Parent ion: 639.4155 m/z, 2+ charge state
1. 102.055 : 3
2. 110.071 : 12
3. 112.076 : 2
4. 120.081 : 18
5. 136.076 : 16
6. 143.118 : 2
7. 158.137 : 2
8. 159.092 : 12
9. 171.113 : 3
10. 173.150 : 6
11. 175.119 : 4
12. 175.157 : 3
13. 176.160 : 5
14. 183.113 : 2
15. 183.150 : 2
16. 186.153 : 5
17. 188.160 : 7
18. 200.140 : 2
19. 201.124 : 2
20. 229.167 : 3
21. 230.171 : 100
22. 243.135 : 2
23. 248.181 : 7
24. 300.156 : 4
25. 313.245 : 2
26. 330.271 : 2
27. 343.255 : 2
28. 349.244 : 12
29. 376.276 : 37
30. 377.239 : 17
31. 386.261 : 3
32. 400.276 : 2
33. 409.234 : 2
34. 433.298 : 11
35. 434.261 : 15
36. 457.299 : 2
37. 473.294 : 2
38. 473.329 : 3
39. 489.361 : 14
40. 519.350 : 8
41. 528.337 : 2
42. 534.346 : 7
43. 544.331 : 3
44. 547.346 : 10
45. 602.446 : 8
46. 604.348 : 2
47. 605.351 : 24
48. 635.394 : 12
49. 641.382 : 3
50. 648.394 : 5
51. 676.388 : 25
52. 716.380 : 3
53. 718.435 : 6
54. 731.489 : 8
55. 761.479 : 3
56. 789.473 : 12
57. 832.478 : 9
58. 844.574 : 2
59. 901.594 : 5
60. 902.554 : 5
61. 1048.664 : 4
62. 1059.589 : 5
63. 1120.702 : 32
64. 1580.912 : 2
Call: (tmt)-FGIEIIK(tmt)
Confidence in the match: firm, 99%
PTMs: a TMT 6/10/11-plex tag on the N-terminus and a TMT 6/10/11-plex tag on K7; Theoretical neutral mass: 1276.8161 Da; Precursor error: +0.3 ppm; Bonds covered: 6 of 6; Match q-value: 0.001; Source protein: SURP and G-patch domain-containing protein 2 (SUGP2, Q8IX01); Residues: 328-334; Species: Homo sapiens
Labelled peaks:
y1: 376.276
y2: 489.361
y3: 602.446
y4: 731.489
y5: 844.574
y6: 901.594
b1: 377.239
b2: 434.261
b3: 547.346
b4: 676.388
b5: 789.473
b6: 902.554
a1: 349.244
a3: 519.350
a4: 648.394
a5: 761.479
int GIE: 300.156
imm. E: 102.055
imm. F: 120.081
intact tag: 230.171

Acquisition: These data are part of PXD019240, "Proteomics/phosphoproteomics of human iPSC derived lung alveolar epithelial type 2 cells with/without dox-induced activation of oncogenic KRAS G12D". Sample: Homo sapiens. The sample: strain: iPSC line with NKX2-1 GFP and SFTPC tdTomato reporters; material: iPSC-derived alveolar epithelial type 2 cells; genotype: doxycycline-inducible KRAS G12D in AAVS1; extract: whole proteome; tmt mix: doxycycline vs vehicle. Enzymatic digestion was performed using trypsin. MS instrument: Q Exactive HF-X. These are deconvoluted peaks, so an ion of higher charge, the precursor included, can appear at its 1+ m/z.